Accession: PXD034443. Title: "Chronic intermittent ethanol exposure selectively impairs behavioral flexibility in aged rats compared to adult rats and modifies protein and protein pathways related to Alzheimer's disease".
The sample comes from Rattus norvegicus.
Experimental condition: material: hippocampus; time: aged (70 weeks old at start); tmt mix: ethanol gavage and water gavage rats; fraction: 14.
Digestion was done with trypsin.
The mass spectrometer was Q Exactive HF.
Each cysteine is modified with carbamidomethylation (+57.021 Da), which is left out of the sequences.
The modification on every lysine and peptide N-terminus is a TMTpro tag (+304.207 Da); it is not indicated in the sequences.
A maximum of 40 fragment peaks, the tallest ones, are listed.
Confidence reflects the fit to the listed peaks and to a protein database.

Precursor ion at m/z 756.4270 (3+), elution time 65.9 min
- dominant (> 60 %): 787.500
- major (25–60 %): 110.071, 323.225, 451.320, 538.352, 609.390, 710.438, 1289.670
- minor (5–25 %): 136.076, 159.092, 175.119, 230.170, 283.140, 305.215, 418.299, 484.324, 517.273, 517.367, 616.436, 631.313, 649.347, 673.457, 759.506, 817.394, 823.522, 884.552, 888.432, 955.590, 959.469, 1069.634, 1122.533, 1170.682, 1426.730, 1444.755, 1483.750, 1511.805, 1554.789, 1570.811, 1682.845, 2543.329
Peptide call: IVVGNPANTNCLTASK (0.99)
Elemental formula: C85[13C]14H169N23[15N]4O30S; Precursor mass error: -0.4 ppm; Bond coverage: 14 of 15; Protein's organism: Rattus norvegicus; Cleavage: one end was not made by the enzyme; Residues the ladder does not order: N10-C11
Fragment assignments: y1 +K (451.320), y2 +S (538.352), y3 +A (609.390), y4 +T (710.438), y5 +L (823.522), b1 +I (418.299), b2 +V (517.367), b3 +V (616.436), b4 +G (673.457), b5 +N (787.500), b6 +P (884.552), b7 +A (955.590), b8 +N (1069.634), b9 +T (1170.682), b11 +NC (1444.755), a5 (759.506), NPA internal (283.140), cleaved tag (305.215)